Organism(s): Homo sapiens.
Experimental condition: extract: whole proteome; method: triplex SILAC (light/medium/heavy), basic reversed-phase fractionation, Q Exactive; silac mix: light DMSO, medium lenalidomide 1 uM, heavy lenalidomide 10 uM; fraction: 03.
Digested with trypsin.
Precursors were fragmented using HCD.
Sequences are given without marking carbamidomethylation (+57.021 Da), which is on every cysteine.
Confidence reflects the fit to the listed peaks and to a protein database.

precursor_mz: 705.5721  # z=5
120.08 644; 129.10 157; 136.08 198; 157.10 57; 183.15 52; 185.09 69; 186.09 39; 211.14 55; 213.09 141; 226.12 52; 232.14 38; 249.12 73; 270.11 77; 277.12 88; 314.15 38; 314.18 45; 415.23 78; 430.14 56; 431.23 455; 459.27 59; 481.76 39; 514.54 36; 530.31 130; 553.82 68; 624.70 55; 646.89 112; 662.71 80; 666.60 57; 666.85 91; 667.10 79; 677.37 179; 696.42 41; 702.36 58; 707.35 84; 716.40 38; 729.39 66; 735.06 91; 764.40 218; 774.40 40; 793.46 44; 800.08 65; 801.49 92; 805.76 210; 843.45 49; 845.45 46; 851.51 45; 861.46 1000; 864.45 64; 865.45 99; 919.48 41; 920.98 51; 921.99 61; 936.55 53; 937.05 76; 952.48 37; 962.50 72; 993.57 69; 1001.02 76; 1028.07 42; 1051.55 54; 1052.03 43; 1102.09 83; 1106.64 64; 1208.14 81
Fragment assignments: 232.14 y2 | 459.27 y4 | 530.31 y5 | 677.37 y6 | 764.40 y7 | 861.46 y8 | 431.23 y8++ | 962.50 y9 | 481.76 y9++ | 186.09 b2 | 314.18 b3 | 415.23 b4 | 1106.64 b10 | 553.82 b10++ | 936.55 b17++ | 624.70 b17+++ | 993.57 b18++ | 662.71 b18+++ | 1102.09 b20++ | 735.06 b20+++ | 1208.14 b22++ | 805.76 b22+++ | 843.45 y8-H2O | 157.10 PS-CO internal | 183.15 PL-CO internal | 185.09 PS internal | 211.14 PL internal | 213.09 DP internal | 249.12 FT internal | 270.11 GPD internal | 430.14 CGPD internal | 120.08 F immonium | 937.05 b17++ M+1
Candidate sequences:
- ANKTPLRPLDPTRLQGINCGPDFTPSFANLGR (0.99)
Mods: only the fixed ones | Error: +2.5 ppm | Cleavages seen: 15 of 31 | Protein match: Eukaryotic translation initiation factor 4 gamma 1 (EIF4G1, Q04637) | Location: 644-675 | Precursor neutral mass: 3522.824 Da | Order taken from the database: A1-N2, P5-D10, P11-I17, C19-G20, P21-D22, N29-L30, G31-R32